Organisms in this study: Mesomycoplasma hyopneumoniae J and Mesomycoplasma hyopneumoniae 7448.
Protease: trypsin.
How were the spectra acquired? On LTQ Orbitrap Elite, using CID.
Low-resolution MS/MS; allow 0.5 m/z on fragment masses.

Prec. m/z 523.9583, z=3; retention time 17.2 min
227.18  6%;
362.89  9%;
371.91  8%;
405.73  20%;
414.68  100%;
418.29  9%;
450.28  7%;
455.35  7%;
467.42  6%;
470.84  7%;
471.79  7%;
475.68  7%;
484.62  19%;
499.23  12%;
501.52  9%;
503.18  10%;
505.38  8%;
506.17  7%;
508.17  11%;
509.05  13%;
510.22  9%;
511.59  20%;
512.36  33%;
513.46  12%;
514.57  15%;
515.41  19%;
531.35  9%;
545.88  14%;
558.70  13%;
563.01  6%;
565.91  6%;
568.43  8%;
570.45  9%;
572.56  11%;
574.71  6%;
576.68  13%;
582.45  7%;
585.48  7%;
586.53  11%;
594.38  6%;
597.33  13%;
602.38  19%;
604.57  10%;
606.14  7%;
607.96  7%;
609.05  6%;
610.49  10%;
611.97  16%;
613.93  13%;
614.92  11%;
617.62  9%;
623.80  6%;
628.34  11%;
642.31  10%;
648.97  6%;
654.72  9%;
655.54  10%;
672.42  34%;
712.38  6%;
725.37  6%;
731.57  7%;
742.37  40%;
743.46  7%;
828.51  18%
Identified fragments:
| m/z | ion |
|---|---|
| 418.29 | y4 |
| 531.35 | y5 +I |
| 602.38 | y6 +A |
| 731.57 | y7 +E |
| 828.51 | y8 +P |
| 414.68 | y8 2+ |
| 471.79 | y9 2+ +N |
| 628.34 | b5 |
| 742.37 | b6 +N |
| 371.91 | b6 2+ |
| 484.62 | b8 2+ +PE |
| 576.68 | b10 2+ +AI |
| 712.38 | b13 2+ +ASI |
| 725.37 | b6-NH3 |
| 743.46 | b6 13C |
Assignment: RQLETNPEAIASIK
Confidence in the match: secure
Could also be: none close
Mods: none | Formula: C67H116N20O23 | Share of listed intensity explained: 35% | Cleavages seen: 7 of 13 | Source protein: Chaperone protein DnaK (dnaK, Q4AAR4) | Protein positions: 57-70 | Organism: Mesomycoplasma hyopneumoniae